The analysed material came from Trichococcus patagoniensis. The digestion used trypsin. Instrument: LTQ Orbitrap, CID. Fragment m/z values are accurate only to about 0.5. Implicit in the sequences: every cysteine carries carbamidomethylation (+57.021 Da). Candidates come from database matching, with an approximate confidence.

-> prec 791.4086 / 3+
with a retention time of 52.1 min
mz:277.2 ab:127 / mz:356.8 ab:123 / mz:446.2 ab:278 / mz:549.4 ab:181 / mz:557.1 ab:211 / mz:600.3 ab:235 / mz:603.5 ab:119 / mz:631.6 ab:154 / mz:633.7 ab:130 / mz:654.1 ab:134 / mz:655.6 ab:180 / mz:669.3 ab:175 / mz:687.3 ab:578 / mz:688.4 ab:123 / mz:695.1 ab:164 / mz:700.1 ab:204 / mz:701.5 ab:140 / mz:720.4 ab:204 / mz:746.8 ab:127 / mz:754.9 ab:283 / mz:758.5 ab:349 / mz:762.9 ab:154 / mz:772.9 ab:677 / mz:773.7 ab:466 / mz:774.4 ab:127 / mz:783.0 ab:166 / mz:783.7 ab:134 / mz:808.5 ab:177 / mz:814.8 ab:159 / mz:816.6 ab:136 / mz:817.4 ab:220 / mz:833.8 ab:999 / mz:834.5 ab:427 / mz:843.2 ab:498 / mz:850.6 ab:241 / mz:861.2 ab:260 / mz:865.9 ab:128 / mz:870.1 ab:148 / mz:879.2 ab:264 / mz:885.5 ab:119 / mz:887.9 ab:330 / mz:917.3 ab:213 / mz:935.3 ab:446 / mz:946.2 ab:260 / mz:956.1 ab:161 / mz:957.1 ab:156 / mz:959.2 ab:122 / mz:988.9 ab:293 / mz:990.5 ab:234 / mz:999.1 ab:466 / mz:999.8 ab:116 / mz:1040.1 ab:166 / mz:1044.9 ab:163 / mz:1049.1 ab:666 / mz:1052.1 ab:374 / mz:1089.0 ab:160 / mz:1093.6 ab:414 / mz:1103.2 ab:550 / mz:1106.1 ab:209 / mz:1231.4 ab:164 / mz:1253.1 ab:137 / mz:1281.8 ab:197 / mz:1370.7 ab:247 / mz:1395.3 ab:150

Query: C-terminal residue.
Lysine, symbol K.

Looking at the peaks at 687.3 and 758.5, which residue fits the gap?
The spacing comes out at 71.2. That corresponds to alanine (A), residue mass 71.0.

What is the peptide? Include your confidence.
EVAEKFIAAFYEDTAALQVEK
Assignment confidence: very strong, 99%

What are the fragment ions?
ion	m/z
b(19)^2+	1049.1
y(6)	687.3
b(15)^2+	843.2
b(17)^2+	935.3
b(15)-18^2+ or y(15)^2+	834.5
y(7)	758.5
b(16)^2+	879.2
b(18)-18^2+	990.5
b(7)	817.4
b(5)	557.1
b(12)^2+	700.1
y(6)-18	669.3
b(19)-18^2+	1040.1
y(11)^2+	633.7
y(6) M+1	688.4
b(18)^2+	999.8

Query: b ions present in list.
b5, b7, b12, b15, b16, b17, b18 and b19.

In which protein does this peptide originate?
Cysteine--tRNA ligase (cysS, A0A2T5IJH0), residues 87 to 107.

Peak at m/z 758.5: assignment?
The peak at m/z 758.5 belongs to y(7), i.e. the last 7 residues (AALQVEK), charge 1+.

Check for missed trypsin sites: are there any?
Cleavage did not occur after K5; the total is 1.